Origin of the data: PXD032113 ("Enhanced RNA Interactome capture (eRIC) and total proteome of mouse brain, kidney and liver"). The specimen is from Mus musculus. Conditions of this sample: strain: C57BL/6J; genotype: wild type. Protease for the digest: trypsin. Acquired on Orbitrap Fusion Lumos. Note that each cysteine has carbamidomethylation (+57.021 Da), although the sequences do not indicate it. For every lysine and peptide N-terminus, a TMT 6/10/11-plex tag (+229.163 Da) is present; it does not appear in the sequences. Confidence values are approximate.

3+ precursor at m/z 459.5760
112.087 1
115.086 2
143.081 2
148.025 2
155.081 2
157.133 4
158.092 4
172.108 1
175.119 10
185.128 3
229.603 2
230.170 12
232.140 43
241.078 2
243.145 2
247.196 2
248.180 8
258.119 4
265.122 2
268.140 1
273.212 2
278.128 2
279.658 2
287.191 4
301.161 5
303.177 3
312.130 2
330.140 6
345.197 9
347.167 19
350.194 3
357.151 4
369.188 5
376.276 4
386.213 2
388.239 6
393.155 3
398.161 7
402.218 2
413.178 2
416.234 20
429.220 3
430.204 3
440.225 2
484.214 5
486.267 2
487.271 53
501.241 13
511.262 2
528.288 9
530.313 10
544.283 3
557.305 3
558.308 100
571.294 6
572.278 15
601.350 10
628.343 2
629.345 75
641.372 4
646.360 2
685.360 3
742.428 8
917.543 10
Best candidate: DAAAALAAM(ox)NGR
Chance of being right: 98%
Modifications: oxidation on M9; Elemental formula: C53[13C]4H98N17[15N]O19S; Calculated mass: 1375.7081 Da; Bonds covered: 8 of 11; Protein's organism: Mus musculus
Peaks accounted for: imm R-NH3 at 112.09, internal AA-CO at 115.09, internal AA at 143.08, internal AL-CO at 157.13, y_1-NH3 at 158.09, y_1 at 175.12, internal AL at 185.13, intact tag at 230.17, y_2 at 232.14, b_1 at 345.20, a_2 at 388.24, b_2 at 416.23, y_4-CH4SO at 429.22, b_3 at 487.27, a_4 at 530.31, b_4 at 558.31, y_6-CH4SO at 571.29, a_5 at 601.35, b_5 at 629.35, b_6 at 742.43